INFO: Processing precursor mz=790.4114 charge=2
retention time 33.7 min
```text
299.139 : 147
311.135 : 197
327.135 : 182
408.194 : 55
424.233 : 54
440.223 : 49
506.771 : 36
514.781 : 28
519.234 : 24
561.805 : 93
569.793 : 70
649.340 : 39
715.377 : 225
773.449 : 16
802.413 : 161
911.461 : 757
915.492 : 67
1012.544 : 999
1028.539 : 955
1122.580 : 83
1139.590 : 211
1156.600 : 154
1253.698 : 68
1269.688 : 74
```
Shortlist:
1. FYIQP(ox)LSPTEAAAR, probability 40%
Neutral mass: 1578.808 Da
What each peak is: b2 311.135 | y10²⁺ 514.781 | y11-H2O²⁺ 569.793 | y7 715.377 | y8 802.413 | y9 915.492 | y10 1028.539 | y11-NH3 1139.590 | y11 1156.600 | y12 1269.688

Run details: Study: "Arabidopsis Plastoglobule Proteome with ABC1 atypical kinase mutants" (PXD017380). Sample organism: Arabidopsis thaliana. Sample conditions: strain: Col-0; time: 2.5 weeks growth; medium: soil, 16 hour photoperiod. The proteins were cleaved with trypsin. Mass spectrometer used: Q Exactive.